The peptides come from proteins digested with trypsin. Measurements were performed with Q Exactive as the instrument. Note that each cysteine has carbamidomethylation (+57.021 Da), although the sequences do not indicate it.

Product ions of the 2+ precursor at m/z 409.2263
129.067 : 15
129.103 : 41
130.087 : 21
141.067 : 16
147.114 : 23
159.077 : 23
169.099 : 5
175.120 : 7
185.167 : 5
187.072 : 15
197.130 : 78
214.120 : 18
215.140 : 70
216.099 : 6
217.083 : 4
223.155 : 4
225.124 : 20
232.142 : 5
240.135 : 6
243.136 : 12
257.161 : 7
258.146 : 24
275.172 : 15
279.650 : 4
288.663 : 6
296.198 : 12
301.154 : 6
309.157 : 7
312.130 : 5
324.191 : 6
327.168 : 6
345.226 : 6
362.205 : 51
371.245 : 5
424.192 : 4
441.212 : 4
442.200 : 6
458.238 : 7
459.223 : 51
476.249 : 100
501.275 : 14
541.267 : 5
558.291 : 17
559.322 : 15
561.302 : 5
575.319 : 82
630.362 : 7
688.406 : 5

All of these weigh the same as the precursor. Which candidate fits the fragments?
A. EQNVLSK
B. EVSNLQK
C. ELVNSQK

C fits best. Matched b and y ions: 2 for A, 3 for B and 7 for C.

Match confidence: 0.99
Interpreted peaks: 147.114: y1; 275.172: y2; 362.205: y3; 476.249: y4; 575.319: y5; 688.406: y6; 243.136: b2; 129.103: y1-H2O; 130.087: y1-NH3; 257.161: y2-H2O; 258.146: y2-NH3; 458.238: y4-H2O; 459.223: y4-NH3; 558.291: y5-NH3; 279.650: y5-NH3++; 225.124: b2-H2O; 324.191: b3-H2O; 215.140: a2; 214.120: internal-VN; 216.099: internal-SQ; 301.154: internal-VNS